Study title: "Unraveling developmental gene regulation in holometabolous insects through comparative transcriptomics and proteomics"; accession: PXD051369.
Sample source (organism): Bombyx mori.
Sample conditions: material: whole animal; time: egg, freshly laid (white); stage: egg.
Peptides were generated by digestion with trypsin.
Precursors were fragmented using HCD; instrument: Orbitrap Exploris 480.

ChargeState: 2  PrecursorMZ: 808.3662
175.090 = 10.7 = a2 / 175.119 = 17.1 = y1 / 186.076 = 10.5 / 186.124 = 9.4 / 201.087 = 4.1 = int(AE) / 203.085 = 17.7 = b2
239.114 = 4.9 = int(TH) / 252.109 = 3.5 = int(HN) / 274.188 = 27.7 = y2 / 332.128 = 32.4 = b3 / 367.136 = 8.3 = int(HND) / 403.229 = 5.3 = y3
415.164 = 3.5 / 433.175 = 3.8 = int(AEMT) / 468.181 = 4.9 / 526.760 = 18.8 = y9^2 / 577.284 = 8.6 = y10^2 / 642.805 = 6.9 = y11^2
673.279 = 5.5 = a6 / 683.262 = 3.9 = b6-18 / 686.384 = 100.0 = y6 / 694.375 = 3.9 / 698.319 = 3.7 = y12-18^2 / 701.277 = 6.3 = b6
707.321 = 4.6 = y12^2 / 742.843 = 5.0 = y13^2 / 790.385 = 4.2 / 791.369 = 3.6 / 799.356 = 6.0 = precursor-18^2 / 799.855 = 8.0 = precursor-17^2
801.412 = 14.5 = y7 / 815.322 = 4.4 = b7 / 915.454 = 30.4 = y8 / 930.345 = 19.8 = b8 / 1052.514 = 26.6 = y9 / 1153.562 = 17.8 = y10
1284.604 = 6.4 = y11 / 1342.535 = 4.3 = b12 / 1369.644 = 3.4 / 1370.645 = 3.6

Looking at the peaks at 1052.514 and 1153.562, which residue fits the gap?
gap=101.048; residue=threonine (T); residue mass=101.048

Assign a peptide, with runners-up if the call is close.
- MAEMTHNDPSVEVR (99%)